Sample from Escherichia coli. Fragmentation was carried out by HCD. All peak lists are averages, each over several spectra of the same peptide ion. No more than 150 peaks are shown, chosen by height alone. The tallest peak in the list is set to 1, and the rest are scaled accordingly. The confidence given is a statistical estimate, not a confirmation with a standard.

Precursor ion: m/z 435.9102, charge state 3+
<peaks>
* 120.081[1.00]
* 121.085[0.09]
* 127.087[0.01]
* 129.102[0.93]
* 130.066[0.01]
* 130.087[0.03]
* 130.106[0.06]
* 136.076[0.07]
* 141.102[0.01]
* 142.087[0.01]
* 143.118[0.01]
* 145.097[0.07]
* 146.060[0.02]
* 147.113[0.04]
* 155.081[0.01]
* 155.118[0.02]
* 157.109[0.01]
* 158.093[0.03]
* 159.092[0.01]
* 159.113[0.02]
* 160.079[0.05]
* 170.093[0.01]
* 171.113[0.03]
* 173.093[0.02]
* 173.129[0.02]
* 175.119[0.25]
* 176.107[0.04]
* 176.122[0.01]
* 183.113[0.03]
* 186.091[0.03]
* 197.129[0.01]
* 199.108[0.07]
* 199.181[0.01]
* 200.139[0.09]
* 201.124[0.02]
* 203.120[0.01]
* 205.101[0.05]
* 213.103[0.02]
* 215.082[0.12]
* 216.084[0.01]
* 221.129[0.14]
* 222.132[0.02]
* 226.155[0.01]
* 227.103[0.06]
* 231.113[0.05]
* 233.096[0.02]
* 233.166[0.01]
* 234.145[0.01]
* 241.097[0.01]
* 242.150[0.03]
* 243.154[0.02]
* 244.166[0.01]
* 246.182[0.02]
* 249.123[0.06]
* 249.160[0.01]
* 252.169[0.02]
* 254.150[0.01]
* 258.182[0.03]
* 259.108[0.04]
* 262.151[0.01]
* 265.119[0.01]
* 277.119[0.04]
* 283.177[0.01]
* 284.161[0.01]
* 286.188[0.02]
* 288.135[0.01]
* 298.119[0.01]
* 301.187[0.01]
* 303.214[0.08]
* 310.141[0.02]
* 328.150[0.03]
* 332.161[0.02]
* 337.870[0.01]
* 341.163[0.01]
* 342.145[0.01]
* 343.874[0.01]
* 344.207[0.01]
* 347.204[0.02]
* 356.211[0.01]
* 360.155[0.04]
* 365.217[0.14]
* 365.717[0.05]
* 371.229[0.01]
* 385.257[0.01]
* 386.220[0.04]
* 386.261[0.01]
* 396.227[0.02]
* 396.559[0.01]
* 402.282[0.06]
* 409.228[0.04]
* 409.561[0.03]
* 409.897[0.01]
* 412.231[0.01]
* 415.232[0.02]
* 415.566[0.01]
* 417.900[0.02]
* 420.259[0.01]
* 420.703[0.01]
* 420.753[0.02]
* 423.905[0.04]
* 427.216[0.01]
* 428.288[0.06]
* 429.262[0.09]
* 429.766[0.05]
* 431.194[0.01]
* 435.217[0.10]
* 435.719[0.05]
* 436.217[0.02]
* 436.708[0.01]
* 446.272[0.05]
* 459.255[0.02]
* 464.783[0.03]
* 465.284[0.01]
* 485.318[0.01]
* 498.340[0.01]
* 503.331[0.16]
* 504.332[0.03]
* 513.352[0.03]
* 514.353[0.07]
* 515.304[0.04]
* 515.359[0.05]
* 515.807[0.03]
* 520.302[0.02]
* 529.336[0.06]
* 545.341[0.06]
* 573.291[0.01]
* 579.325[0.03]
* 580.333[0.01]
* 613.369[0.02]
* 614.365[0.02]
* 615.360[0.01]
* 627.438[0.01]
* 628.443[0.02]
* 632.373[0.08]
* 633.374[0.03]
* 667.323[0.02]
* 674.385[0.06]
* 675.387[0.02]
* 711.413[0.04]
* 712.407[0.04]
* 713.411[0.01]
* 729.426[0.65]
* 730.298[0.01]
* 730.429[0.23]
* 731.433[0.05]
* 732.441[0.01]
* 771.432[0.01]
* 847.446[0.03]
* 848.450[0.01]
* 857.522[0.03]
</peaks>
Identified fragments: 175.119 is y1; 303.214 is y2; 402.282 is y3; 503.331 is y4; 252.169 is y4(2+); 632.373 is y5; 729.426 is y6; 365.217 is y6(2+); 857.522 is y7; 429.262 is y7(2+); 464.783 is y8(2+); 515.304 is y9(2+); 343.874 is y9(3+); 277.119 is b2; 157.109 is y1-H2O; 158.093 is y1-NH3; 286.188 is y2-NH3; 385.257 is y3-NH3; 485.318 is y4-H2O; 711.413 is y6-H2O; 712.407 is y6-NH3; 356.211 is y6-H2O(2+); 420.259 is y7-H2O(2+); 420.753 is y7-NH3(2+); 259.108 is b2-H2O; 360.155 is b3-H2O; 431.194 is b4-H2O; 249.123 is a2; 145.097 is internal TA-CO; 155.081 is internal TA-H2O; 173.093 is internal TA; 173.129 is internal TV-CO; 183.113 is internal TV-H2O; 199.108 is internal PE-CO; 200.139 is internal AK; 201.124 is internal TV; 226.155 is internal KP; 227.103 is internal PE; 283.177 is internal TAK-H2O; 301.187 is internal TAK; 310.141 is internal PET-H2O; 328.150 is internal PET; 427.216 is internal PETV; 120.081 is imm(F); 121.085 is imm(F) 13C; 176.122 is y1 13C; 344.207 is y9(3+) 13C; 365.717 is y6(2+) 13C; 429.766 is y7(2+) 13C; 465.284 is y8(2+) 13C; 504.332 is y4 13C; 515.807 is y9(2+) 13C; 633.374 is y5 13C; 713.411 is y6-NH3 13C; 730.429 is y6 13C; 731.433 is y6 13C2; 732.441 is y6 13C3
Peptide candidates:
1. (+27.99)-TFTAKPETVKR (fairly high, 95%)
Modified residues: formylation on the N-terminus | Molecular formula: C58H96N16O18 | Bond coverage: 9 of 10 | Species: Escherichia coli